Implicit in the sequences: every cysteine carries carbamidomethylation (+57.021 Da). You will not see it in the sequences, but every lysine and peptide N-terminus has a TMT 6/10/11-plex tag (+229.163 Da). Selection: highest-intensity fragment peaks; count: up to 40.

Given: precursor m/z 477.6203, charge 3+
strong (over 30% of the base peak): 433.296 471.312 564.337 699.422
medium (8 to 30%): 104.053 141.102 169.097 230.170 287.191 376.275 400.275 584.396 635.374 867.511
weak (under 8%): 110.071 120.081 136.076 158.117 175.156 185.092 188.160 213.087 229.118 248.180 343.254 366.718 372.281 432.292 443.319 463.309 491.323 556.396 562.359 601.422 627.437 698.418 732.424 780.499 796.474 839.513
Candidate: GIALDPAMGK
Confidence in the match: 99%
PTMs: only the fixed ones; Formula: C58[13C]8H113N13[15N]2O17S; Theoretical neutral mass: 1429.8369 Da; Error: +1.5 ppm; Intensity explained: 89%; Bond coverage: 9 of 9; Protein: Low-density lipoprotein receptor-related protein 1 (LRP1, P98157); Order not shown by the fragments: none
Interpreted peaks: {"M immonium": 104.053, "internal-PA-CO": 141.102, "internal-PA": 169.097, "internal-DP-CO": 185.092, "internal-DP": 213.087, "internal-LD": 229.118, "tag ion": 230.170, "b1": 287.191, "y5++": 366.718, "a2": 372.281, "y1": 376.275, "b2": 400.275, "y2": 433.296, "a3": 443.319, "b3": 471.312, "y3": 564.337, "b4": 584.396, "y4": 635.374, "b5": 699.422, "y5": 732.424, "b6": 796.474, "a7": 839.513, "b7": 867.511}

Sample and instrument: The sample was obtained from Gallus gallus. Sample conditions: strain: specific-pathogen-free chicken; material: bursa of Fabricius; fraction: 5. Digestion: trypsin. Instrument: Q Exactive Plus, HCD.